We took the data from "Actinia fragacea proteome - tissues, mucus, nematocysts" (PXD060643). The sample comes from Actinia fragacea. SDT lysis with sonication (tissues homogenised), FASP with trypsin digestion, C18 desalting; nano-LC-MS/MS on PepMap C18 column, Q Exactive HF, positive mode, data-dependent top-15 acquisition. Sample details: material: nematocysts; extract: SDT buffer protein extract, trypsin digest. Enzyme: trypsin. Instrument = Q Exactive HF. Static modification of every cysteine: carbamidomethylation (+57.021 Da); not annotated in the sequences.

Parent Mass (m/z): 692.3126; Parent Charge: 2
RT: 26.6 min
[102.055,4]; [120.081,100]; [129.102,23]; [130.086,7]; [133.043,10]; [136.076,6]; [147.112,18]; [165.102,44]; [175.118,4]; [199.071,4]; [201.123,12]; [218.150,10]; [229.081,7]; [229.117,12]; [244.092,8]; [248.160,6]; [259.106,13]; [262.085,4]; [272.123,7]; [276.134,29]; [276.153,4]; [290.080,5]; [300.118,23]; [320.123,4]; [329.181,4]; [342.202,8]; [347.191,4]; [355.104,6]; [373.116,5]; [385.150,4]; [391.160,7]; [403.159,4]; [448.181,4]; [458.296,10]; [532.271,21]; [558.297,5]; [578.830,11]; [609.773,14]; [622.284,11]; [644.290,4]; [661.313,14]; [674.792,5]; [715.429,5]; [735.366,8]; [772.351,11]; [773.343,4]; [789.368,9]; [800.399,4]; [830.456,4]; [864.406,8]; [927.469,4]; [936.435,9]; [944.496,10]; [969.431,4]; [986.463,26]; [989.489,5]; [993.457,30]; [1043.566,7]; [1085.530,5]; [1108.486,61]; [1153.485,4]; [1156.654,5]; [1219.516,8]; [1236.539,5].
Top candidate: FQN[Deamidated]GFQEGQEAK [secure, 99%]
PTMs: deamidation on N3
Calculated monoisotopic mass: 1382.6103 Da
Error: +0.3 ppm
Share of listed intensity explained: 58%
Backbone bonds with an ion: 10 of 11
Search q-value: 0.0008
Peak annotations:
[102.055,4] [E immonium]; [120.081,100] [F immonium]; [129.102,23] [y1-H2O]; [130.086,7] [y1-NH3]; [133.043,10] [?]; [136.076,6] [?]; [147.112,18] [y1]; [165.102,44] [?]; [175.118,4] [?]; [199.071,4] [?]; [201.123,12] [y2-NH3]; [218.150,10] [y2]; [229.081,7] [?]; [229.117,12] [?]; [244.092,8] [int QN[Deamidated]]; [248.160,6] [?]; [259.106,13] [b2-NH3]; [262.085,4] [?]; [272.123,7] [?]; [276.134,29] [b2]; [276.153,4] [?]; [290.080,5] [?]; [300.118,23] [?]; [320.123,4] [int N[Deamidated]GF]; [329.181,4] [y3-H2O]; [342.202,8] [?]; [347.191,4] [y3]; [355.104,6] [?]; [373.116,5] [?]; [385.150,4] [?]; [391.160,7] [b3]; [403.159,4] [?]; [448.181,4] [b4]; [458.296,10] [?]; [532.271,21] [y5]; [558.297,5] [?]; [578.830,11] [?]; [609.773,14] [y11-H2O++]; [622.284,11] [?]; [644.290,4] [y6-NH3]; [661.313,14] [y6]; [674.792,5] [?]; [715.429,5] [?]; [735.366,8] [?]; [772.351,11] [y7-NH3]; [773.343,4] [?]; [789.368,9] [y7]; [800.399,4] [?]; [830.456,4] [?]; [864.406,8] [?]; [927.469,4] [?]; [936.435,9] [y8]; [944.496,10] [?]; [969.431,4] [?]; [986.463,26] [?]; [989.489,5] [?]; [993.457,30] [y9]; [1043.566,7] [?]; [1085.530,5] [?]; [1108.486,61] [y10]; [1153.485,4] [?]; [1156.654,5] [?]; [1219.516,8] [?]; [1236.539,5] [y11].